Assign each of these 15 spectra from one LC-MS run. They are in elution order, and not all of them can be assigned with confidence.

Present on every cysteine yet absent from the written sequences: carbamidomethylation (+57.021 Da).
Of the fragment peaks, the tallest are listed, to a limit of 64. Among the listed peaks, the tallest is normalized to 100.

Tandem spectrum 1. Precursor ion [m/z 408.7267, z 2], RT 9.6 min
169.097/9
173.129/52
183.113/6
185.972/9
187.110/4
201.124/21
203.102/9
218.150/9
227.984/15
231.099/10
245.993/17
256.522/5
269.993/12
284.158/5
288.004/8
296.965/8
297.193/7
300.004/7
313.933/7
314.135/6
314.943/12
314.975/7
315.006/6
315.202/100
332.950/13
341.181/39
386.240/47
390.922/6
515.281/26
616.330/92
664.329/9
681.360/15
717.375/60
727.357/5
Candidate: VTTEAPAK (confidence 99%)
Modified residues: none; Calculated monoisotopic mass: 815.4389 Da
Assignments: 169.097 -> int. AP | 173.129 -> a2 | 183.113 -> b2-H2O | 201.124 -> b2 | 203.102 -> int. TT | 218.150 -> y2 | 231.099 -> int. TE | 284.158 -> b3-H2O | 297.193 -> y3-H2O | 315.202 -> y3 | 386.240 -> y4 | 515.281 -> y5 | 616.330 -> y6 | 717.375 -> y7

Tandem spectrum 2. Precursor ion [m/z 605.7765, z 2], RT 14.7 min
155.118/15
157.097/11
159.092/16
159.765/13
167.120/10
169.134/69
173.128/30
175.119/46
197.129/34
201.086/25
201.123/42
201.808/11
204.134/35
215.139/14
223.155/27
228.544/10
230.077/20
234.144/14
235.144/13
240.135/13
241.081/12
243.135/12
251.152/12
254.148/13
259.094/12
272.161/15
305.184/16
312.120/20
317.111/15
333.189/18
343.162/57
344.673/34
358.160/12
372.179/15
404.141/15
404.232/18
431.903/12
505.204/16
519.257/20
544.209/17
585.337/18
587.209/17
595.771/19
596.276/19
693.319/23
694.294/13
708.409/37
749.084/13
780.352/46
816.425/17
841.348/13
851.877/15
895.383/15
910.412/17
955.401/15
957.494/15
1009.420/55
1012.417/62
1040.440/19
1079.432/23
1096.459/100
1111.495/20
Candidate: ISNDSSSWEGK selected as M+1 (confidence 99%)
Modified residues: none; Calculated monoisotopic mass: 1208.5309 Da
Assignments: 159.092 -> imm. W | 173.128 -> a2 | 201.123 -> b2 | 204.134 -> y2 | 317.111 -> int. SND | 404.141 -> int. SNDS | 519.257 -> y4 | 596.276 -> parent-H2O^2 | 693.319 -> y6 | 780.352 -> y7 | 895.383 -> y8 | 1009.420 -> y9 | 1079.432 -> y10-NH3 | 1096.459 -> y10

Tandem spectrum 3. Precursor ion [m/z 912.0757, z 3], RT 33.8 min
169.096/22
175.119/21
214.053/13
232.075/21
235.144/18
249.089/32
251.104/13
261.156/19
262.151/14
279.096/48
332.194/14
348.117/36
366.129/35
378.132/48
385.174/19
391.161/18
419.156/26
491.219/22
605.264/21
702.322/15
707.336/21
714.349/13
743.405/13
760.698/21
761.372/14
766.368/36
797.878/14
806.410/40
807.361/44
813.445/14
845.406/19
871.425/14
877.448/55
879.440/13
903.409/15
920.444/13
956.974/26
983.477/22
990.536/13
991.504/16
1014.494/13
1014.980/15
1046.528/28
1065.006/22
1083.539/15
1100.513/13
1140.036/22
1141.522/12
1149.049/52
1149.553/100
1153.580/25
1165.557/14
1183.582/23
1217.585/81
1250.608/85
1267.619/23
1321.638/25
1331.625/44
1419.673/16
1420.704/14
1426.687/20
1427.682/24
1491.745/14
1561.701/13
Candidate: TASCGGTACVNSFGDEQLAVDM(+15.99)LANK selected as M+2 (confidence 85%)
Modified residues: oxidation on M22; Calculated monoisotopic mass: 2731.1888 Da
Assignments: 261.156 -> y2 | 332.194 -> y3 | 707.336 -> y6 | 806.410 -> y7 | 813.445 -> y8-CH4SO | 877.448 -> y8 | 990.536 -> y9 | 1419.673 -> y13

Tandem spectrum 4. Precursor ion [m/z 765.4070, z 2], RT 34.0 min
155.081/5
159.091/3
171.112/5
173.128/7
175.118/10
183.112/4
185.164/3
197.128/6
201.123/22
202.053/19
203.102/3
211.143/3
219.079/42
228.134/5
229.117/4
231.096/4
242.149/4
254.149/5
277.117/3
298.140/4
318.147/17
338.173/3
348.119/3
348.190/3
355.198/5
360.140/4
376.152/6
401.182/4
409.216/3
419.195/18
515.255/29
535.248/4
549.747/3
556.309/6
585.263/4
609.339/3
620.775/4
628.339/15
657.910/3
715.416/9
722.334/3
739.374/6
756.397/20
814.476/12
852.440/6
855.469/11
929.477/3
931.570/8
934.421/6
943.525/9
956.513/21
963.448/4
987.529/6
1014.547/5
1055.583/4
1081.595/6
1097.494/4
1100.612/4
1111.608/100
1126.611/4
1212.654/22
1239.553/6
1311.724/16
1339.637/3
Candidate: AM(+15.99)VTPAEVGEQLLR (confidence 99%)
Modified residues: oxidation on M2; Calculated monoisotopic mass: 1528.7919 Da; Protein match: AAA-ATPase At3g50940 (LOC107777233, A0A1S3YKD5)
Assignments: 155.081 -> b2-CH4SO | 173.128 -> int. VT-CO | 175.118 -> y1 | 183.112 -> int. VT-H2O | 201.123 -> int. VT | 219.079 -> b2 | 229.117 -> int. EV | 242.149 -> int. QL | 254.149 -> b3-CH4SO | 298.140 -> int. PAE | 318.147 -> b3 | 355.198 -> b4-CH4SO | 401.182 -> b4-H2O | 419.195 -> b4 | 556.309 -> y10^2 | 756.397 -> parent-H2O^2 | 814.476 -> y7 | 943.525 -> y8 | 1014.547 -> y9 | 1111.608 -> y10 | 1212.654 -> y11 | 1311.724 -> y12

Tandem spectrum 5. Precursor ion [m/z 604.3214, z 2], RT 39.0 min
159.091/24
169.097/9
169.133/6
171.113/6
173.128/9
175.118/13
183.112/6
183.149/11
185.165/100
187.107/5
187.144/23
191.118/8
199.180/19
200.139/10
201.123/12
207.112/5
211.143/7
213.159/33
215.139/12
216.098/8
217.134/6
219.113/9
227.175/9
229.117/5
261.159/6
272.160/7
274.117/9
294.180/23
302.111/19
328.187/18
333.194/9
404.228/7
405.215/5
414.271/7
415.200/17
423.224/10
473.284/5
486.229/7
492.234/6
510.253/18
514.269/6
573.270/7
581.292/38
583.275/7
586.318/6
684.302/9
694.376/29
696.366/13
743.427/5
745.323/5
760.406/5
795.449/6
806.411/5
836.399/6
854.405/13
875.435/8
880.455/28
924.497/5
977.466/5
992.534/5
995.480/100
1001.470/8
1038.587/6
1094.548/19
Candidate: none found

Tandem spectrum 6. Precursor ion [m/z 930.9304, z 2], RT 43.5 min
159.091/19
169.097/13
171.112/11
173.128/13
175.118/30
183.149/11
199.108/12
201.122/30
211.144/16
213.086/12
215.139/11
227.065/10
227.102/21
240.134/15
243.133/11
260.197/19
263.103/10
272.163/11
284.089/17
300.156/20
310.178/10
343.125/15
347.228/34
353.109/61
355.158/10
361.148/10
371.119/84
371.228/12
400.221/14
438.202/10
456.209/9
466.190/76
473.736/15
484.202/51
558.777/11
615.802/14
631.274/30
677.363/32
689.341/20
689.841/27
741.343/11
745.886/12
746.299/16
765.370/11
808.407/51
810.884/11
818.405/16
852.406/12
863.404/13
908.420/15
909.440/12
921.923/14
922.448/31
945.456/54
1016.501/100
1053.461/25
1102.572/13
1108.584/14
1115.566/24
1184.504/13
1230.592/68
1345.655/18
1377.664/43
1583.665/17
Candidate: EN(-17.03)GSLFDVAHMCGLSLK (confidence 70%)
Assignments: 171.112 -> int. VA | 173.128 -> int. SL-CO | 201.122 -> int. SL | 227.065 -> b2 | 260.197 -> y2 | 263.103 -> int. FD | 284.089 -> b3 | 343.125 -> a4 | 347.228 -> y3 | 353.109 -> b4-H2O | 355.158 -> int. N(-17.03)GSL | 371.119 -> b4 | 371.228 -> int. GLSL | 456.209 -> a5 | 466.190 -> b5-H2O | 484.202 -> b5 | 615.802 -> y11^2 | 631.274 -> b6 | 677.363 -> y6 | 689.341 -> y12^2 | 689.841 -> y12^2 isotope | 745.886 -> y13^2 | 746.299 -> b7 | 808.407 -> y7 | 921.923 -> parent-H2O^2 | 945.456 -> y8 | 1016.501 -> y9 | 1053.461 -> b10 | 1115.566 -> y10 | 1184.504 -> b11 | 1230.592 -> y11 | 1377.664 -> y12 | 1583.665 -> b15-H2O

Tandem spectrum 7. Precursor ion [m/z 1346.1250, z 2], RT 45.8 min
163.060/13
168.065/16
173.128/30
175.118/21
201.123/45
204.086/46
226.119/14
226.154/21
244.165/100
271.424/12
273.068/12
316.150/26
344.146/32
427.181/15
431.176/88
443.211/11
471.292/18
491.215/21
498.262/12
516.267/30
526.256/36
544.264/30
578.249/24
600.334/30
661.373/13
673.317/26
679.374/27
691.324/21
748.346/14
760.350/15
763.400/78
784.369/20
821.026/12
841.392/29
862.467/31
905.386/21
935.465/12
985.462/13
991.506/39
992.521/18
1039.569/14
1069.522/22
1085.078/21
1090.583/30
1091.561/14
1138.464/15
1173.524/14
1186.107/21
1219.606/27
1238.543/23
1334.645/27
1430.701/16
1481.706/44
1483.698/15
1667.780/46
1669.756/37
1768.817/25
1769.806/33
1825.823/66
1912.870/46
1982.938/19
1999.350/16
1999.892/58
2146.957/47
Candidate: TVDDIFSSGTGEFDEVEVYENIPK selected as M+1 (confidence 99%)
Modified residues: none; Calculated monoisotopic mass: 2689.2283 Da
Assignments: 173.128 -> a2 | 201.123 -> b2 | 226.154 -> y2-H2O | 244.165 -> y2 | 316.150 -> b3 | 344.146 -> int. DDI | 431.176 -> b4 | 443.211 -> int. VDDI | 471.292 -> y4 | 491.215 -> int. DDIF | 516.267 -> a5 | 526.256 -> b5-H2O | 544.264 -> b5 | 600.334 -> y5 | 673.317 -> b6-H2O | 691.324 -> b6 | 760.350 -> b7-H2O | 763.400 -> y6 | 862.467 -> y7 | 991.506 -> y8 | 1090.583 -> y9 | 1219.606 -> y10 | 1334.645 -> y11 | 1481.706 -> y12 | 1667.780 -> y14 | 1768.817 -> y15 | 1769.806 -> y15 isotope | 1825.823 -> y16 | 1912.870 -> y17 | 1999.892 -> y18 | 2146.957 -> y19

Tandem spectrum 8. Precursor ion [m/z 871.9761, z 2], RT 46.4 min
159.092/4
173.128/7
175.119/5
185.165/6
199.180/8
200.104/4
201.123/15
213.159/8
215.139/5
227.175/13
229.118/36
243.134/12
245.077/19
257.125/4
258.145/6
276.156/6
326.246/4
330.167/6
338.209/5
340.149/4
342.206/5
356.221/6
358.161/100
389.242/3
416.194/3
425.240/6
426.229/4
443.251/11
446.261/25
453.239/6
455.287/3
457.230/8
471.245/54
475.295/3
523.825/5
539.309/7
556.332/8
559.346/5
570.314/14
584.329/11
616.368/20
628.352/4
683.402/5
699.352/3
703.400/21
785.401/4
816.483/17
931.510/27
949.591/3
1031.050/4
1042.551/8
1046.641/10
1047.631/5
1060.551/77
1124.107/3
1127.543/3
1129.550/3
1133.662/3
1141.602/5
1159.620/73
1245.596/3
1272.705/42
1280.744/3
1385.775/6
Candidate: IDELLVEDLSGLGLEK (confidence 75%)
Assignments: 185.165 -> int. LV-CO | 199.180 -> int. LL-CO | 201.123 -> a2 | 213.159 -> int. LV | 215.139 -> int. EL-CO | 227.175 -> int. LL | 229.118 -> b2 | 243.134 -> int. EL | 245.077 -> int. DE | 258.145 -> y2-H2O | 276.156 -> y2 | 326.246 -> int. LLV | 330.167 -> a3 | 338.209 -> int. ELL-H2O | 340.149 -> b3-H2O | 356.221 -> int. ELL | 358.161 -> b3 | 389.242 -> y3 | 443.251 -> a4 | 446.261 -> y4 | 453.239 -> b4-H2O | 455.287 -> int. ELLV | 457.230 -> int. LVED | 471.245 -> b4 | 556.332 -> a5 | 559.346 -> y5 | 584.329 -> b5 | 616.368 -> y6 | 683.402 -> b6 | 703.400 -> y7 | 816.483 -> y8 | 931.510 -> y9 | 1042.551 -> y10-H2O | 1060.551 -> y10 | 1141.602 -> y11-H2O | 1159.620 -> y11 | 1272.705 -> y12

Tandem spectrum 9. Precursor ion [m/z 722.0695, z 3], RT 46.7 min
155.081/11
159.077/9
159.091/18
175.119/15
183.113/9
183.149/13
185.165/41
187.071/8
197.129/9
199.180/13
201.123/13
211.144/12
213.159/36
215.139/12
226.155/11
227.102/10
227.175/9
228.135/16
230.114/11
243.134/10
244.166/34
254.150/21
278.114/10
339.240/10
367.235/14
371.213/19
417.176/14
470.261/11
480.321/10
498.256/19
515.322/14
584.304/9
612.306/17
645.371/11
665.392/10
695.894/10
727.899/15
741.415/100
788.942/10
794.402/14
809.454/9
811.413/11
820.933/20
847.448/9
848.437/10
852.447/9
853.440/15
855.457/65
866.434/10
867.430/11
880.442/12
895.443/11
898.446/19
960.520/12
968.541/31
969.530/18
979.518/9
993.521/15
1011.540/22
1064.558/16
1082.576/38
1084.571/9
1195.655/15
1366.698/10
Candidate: GPVLLTDDSLALLNPETGLPK selected as M+1 (confidence 99%)
Modified residues: none; Calculated monoisotopic mass: 2162.1835 Da; Protein match: Diphosphomevalonate decarboxylase (NbMVD1a, A0A0H5AWE2)
Assignments: 155.081 -> b2 | 159.077 -> int. TG | 183.113 -> int. SL-H2O | 183.149 -> int. LP-CO | 185.165 -> int. VL-CO | 197.129 -> int. PV | 199.180 -> int. LL-CO | 201.123 -> int. SL | 211.144 -> int. LP | 213.159 -> int. VL | 215.139 -> int. LT | 226.155 -> a3 | 227.102 -> int. PE | 227.175 -> int. LL | 228.135 -> int. LN | 244.166 -> y2 | 254.150 -> b3 | 339.240 -> y3-H2O | 367.235 -> b4 | 371.213 -> y7^2 | 480.321 -> b5 | 498.256 -> int. PETGL | 515.322 -> y5 | 741.415 -> y7 | 811.413 -> b8 | 855.457 -> y8 | 880.442 -> b9-H2O | 898.446 -> b9 | 968.541 -> y9 | 993.521 -> b10-H2O | 1011.540 -> b10 | 1064.558 -> b11-H2O | 1082.576 -> b11 | 1195.655 -> b12

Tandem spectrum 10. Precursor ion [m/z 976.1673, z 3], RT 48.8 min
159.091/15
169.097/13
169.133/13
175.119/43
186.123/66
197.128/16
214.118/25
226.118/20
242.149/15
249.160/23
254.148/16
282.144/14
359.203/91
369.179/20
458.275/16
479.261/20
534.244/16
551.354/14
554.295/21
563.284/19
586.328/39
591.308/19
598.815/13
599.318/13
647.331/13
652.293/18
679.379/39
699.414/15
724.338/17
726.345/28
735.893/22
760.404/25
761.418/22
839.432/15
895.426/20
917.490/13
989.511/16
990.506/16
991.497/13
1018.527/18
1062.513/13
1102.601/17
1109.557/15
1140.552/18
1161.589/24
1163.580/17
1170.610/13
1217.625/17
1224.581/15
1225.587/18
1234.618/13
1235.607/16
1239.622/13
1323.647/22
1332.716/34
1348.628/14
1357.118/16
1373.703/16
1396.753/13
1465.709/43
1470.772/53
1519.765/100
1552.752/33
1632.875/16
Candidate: ALSSAYMPIGAVLVSPEVSDVIYSQSNK selected as M+1 (confidence 90%)
Modified residues: none; Calculated monoisotopic mass: 2924.4841 Da
Assignments: 254.148 -> b3-H2O | 282.144 -> y5^2 | 563.284 -> y5 | 724.338 -> b7 | 726.345 -> y6 | 839.432 -> y7 | 991.497 -> b10 | 1062.513 -> b11 | 1140.552 -> y10 | 1161.589 -> b12 | 1239.622 -> y11 | 1465.709 -> y13 | 1552.752 -> y14

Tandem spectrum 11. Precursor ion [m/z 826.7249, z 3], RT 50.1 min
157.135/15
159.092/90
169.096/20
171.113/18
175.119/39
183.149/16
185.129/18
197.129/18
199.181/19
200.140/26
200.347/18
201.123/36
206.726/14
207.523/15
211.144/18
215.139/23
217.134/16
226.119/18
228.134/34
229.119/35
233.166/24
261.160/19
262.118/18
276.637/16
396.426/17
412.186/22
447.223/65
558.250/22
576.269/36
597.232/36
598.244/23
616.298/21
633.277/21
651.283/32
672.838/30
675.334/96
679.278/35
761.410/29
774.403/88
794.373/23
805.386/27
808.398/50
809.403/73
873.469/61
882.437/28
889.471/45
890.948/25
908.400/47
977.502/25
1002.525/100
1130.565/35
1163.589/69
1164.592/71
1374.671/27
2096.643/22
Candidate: DGYNFVYPFGWQEVVVEGQDK selected as M+2 (confidence 99%)
Modified residues: none; Calculated monoisotopic mass: 2475.1383 Da
Assignments: 159.092 -> imm. W | 201.123 -> int. EV-CO | 229.119 -> int. EV | 262.118 -> int. NF | 447.223 -> y4 | 558.250 -> y5-H2O | 576.269 -> y5 | 597.232 -> b5 | 675.334 -> y6 | 679.278 -> b6-NH3 | 774.403 -> y7 | 809.403 -> y14^2 | 873.469 -> y8 | 890.948 -> y15^2 | 1002.525 -> y9 | 1130.565 -> y10

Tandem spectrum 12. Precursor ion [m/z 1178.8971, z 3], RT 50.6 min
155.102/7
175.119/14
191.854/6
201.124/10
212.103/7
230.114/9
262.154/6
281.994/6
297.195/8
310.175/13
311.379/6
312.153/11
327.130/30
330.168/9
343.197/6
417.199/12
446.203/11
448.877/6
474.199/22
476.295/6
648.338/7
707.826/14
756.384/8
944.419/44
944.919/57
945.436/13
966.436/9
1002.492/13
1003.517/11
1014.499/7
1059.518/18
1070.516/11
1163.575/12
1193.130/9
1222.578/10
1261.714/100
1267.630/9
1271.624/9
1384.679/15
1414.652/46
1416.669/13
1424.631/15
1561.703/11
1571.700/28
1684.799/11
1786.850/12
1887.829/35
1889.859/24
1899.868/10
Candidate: DTISPIESQVSNIFIPNDFPQSGDETYNLYK selected as M+3 (confidence 85%)
Modified residues: none; Calculated monoisotopic mass: 3530.6729 Da; Protein match: Protein Ycf2 (ycf2-A, Q3C1N4)
Assignments: 310.175 -> y2 | 312.153 -> b3-H2O | 327.130 -> int. PND | 330.168 -> b3 | 417.199 -> b4 | 474.199 -> int. PNDF | 707.826 -> y12^2 | 756.384 -> b7 | 944.419 -> y16^2 | 944.919 -> y16^2 isotope | 1070.516 -> b10 | 1222.578 -> y21-H2O^2 | 1271.624 -> b12 | 1384.679 -> b13 | 1414.652 -> y12 | 1561.703 -> y13 | 1887.829 -> y16

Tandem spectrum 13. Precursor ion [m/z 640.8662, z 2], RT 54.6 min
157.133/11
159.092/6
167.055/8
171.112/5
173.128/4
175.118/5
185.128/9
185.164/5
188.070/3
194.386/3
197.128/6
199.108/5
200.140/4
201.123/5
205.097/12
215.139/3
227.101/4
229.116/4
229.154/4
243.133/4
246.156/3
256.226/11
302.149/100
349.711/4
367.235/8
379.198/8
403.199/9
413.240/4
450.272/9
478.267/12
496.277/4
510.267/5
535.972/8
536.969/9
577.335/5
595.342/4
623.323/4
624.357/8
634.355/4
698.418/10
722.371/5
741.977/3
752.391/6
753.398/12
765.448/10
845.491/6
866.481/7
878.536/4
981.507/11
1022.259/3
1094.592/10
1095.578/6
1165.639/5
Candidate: EPLGVVGLITPW (confidence 99%)
Modified residues: none; Calculated monoisotopic mass: 1279.7176 Da
Assignments: 159.092 -> imm. W | 171.112 -> int. LG | 197.128 -> int. IT-H2O | 199.108 -> a2 | 205.097 -> y1 | 215.139 -> int. IT | 227.101 -> b2 | 302.149 -> y2 | 367.235 -> int. PLGV | 379.198 -> b4-H2O | 403.199 -> y3 | 478.267 -> b5-H2O | 496.277 -> b5 | 577.335 -> b6-H2O | 595.342 -> b6 | 634.355 -> b7-H2O | 765.448 -> b8 | 878.536 -> b9

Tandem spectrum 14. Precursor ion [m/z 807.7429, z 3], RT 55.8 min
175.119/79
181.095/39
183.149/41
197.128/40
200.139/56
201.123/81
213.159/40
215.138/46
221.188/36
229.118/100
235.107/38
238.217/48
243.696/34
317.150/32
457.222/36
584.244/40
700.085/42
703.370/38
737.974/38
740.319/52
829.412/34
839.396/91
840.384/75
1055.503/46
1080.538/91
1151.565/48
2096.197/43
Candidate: DLIDISPTLTEAAGAIVDDSFTR selected as M+1 (confidence 90%)
Modified residues: none; Calculated monoisotopic mass: 2419.2118 Da; Protein match: Glycerol-3-phosphate acyltransferase 3 (LOC104222866, A0A1U7W1J6)
Assignments: 175.119 -> y1 | 197.128 -> int. TL-H2O | 201.123 -> a2 | 213.159 -> int. IV | 215.138 -> int. TL | 229.118 -> b2 | 235.107 -> int. SF | 457.222 -> b4 | 740.319 -> y6 | 839.396 -> y7 | 1080.538 -> y10 | 1151.565 -> y11

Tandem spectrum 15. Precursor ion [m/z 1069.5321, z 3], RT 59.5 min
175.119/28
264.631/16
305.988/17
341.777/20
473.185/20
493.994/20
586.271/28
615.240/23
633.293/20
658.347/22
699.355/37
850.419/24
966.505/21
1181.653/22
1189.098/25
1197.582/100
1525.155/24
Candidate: ELDDIIIPPSPVMYLDDSETWNVQLFR selected as M+1 (confidence 60%)
Assignments: 175.119 -> y1 | 473.185 -> b4 | 586.271 -> b5 | 699.355 -> b6 | 1197.582 -> y20^2

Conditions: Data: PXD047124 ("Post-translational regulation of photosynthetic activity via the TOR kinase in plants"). Sample origin: Nicotiana benthamiana. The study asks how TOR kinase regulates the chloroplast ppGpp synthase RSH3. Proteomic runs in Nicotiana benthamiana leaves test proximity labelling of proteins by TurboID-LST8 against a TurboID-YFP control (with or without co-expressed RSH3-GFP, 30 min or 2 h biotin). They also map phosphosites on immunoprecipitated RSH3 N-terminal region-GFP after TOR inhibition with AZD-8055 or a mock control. Sample conditions: material: leaf; treatment: biotin labelling; time: 30 min; extract: streptavidin enrichment of biotinylated proteins. The peptides come from proteins digested with trypsin. Tandem mass spectra were obtained on Q Exactive by means of HCD fragmentation.